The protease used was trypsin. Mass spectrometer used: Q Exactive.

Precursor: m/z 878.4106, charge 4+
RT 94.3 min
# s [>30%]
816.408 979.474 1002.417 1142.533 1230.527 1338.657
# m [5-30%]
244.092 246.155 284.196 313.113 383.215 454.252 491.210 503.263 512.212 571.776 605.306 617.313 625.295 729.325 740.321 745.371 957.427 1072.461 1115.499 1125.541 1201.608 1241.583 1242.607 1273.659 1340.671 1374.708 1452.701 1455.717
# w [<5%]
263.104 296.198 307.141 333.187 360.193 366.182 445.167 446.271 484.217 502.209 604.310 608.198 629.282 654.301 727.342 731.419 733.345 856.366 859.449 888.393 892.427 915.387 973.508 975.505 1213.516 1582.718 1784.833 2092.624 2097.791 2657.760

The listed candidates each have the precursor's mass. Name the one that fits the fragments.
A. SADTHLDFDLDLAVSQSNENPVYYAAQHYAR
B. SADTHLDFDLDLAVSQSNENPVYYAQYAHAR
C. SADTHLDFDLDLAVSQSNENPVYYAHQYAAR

B, peptide SADTHLDFDLDLAVSQSNENPVYYAQYAHAR. For the b and y ions, the match counts are 15 for A, 17 for B and 15 for C.

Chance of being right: 0.99
Peak labels: y2 = 246.155, y3 = 383.215, y4 = 454.252, y5 = 617.313, y6 = 745.371, y7 = 816.408, y8 = 979.474, y9 = 1142.533, y9(2+) = 571.776, y11 = 1338.657, y12 = 1452.701, b5 = 512.212, b6 = 625.295, b7 = 740.321, b9 = 1002.417, b10 = 1115.499, b11 = 1230.527, a5 = 484.217, int NE = 244.092, int DF = 263.104, int LAV = 284.196, int PVY = 360.193, int SNEN = 445.167, int LDFD = 491.210